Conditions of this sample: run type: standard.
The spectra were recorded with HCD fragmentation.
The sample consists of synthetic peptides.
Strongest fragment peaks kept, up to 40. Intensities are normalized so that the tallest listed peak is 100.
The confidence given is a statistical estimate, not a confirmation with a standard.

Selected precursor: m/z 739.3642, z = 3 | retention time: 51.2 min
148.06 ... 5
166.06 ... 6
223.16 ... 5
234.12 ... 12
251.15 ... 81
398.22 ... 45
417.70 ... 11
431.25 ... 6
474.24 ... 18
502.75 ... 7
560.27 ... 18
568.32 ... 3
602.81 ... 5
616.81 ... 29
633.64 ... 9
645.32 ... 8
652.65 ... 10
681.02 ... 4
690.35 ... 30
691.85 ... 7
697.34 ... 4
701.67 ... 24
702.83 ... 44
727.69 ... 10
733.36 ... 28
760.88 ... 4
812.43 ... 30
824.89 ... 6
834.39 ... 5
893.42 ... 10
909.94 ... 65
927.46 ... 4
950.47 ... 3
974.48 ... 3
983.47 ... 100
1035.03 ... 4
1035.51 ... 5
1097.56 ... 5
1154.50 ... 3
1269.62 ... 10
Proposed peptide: LHFPSDHLGDLGDPFHLGLE, near certain, 99%
Chemical formula: C102H146N26O30; Theoretical neutral mass: 2215.0698 Da; Explained intensity: 84%; Backbone bonds with an ion: 13 of 19; Measured neutral mass: 2215.071 Da; Residues the ladder does not order: P4-H7, P14-F15, L17-L19
Matched peaks:
148.06 ... 5 y1
166.06 ... 6 n/a
223.16 ... 5 a2
234.12 ... 12 n/a
251.15 ... 81 b2
398.22 ... 45 b3
417.70 ... 11 b7 2+
431.25 ... 6 y4
474.24 ... 18 b8 2+
502.75 ... 7 b9 2+
560.27 ... 18 b10 2+
568.32 ... 3 n/a
602.81 ... 5 n/a
616.81 ... 29 b11 2+
633.64 ... 9 n/a
645.32 ... 8 b12 2+
652.65 ... 10 n/a
681.02 ... 4 n/a
690.35 ... 30 n/a
691.85 ... 7 y13 2+
697.34 ... 4 n/a
701.67 ... 24 y19 3+
702.83 ... 44 b13 2+
727.69 ... 10 n/a
733.36 ... 28 p-H2O 3+
760.88 ... 4 n/a
812.43 ... 30 y7
824.89 ... 6 b15 2+
834.39 ... 5 b7
893.42 ... 10 b16 2+
909.94 ... 65 y17 2+
927.46 ... 4 y8
950.47 ... 3 n/a
974.48 ... 3 n/a
983.47 ... 100 y18 2+
1035.03 ... 4 b19 2+
1035.51 ... 5 n/a
1097.56 ... 5 y10
1154.50 ... 3 n/a
1269.62 ... 10 y12